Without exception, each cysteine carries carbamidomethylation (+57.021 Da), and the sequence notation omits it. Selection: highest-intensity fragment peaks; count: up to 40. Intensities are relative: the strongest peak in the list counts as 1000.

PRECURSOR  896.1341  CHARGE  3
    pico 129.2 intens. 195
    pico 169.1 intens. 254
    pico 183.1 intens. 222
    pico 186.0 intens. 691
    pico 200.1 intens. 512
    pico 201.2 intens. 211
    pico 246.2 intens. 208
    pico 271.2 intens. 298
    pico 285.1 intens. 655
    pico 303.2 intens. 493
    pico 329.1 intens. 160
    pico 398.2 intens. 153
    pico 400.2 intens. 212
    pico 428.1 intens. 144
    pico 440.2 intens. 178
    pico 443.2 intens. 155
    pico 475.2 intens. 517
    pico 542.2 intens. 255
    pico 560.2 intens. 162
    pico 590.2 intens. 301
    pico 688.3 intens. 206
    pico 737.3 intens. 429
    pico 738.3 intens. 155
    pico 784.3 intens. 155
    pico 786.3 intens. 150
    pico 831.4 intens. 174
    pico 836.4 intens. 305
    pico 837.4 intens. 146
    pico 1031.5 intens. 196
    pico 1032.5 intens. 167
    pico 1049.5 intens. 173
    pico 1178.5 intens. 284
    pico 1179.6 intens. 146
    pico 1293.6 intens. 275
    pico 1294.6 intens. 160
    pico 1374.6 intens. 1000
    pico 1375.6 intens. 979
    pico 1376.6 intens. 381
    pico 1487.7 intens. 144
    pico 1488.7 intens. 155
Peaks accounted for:
y(2) 303.2
y(4) 475.2
y(5) 590.2
y(6) 737.3
y(7) 836.4
y(9) 1049.5
y(10) 1178.5
y(12) 1374.6
y(12)²⁺ 688.3
y(13) 1487.7
b(2) 186.0
b(3) 285.1
b(4) 398.2
b(8)²⁺ 443.2
y(3)-H2O 400.2
y(9)-H2O 1031.5
b(2)-NH3 169.1
y(6) 13C 738.3
y(7) 13C 837.4
y(10) 13C 1179.6
y(12) 13C 1375.6
y(13) 13C 1488.7
Sequences that fit:
1. GQVILENMNTVIPVENVVFN(deam)GDKR (very high, 98%)
Molecular formula: C117H192N32O38S | Calculated mass: 2685.3796 Da | Precursor mass error: +0.3 ppm | Matched intensity: 66% | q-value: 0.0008 | From protein: Hemolysin-type calcium-binding region (Tery_2055, Q113M8) | Position in protein: 416-439 | Organism: Trichodesmium erythraeum | Neutral mass: 2685.380 Da

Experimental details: Derived from Trichodesmium erythraeum IMS101. Sample conditions: strain: IMS101. Digested with trypsin. The peptides were measured on Orbitrap Fusion. Fragments were measured at unit resolution, so match them within 0.5 m/z.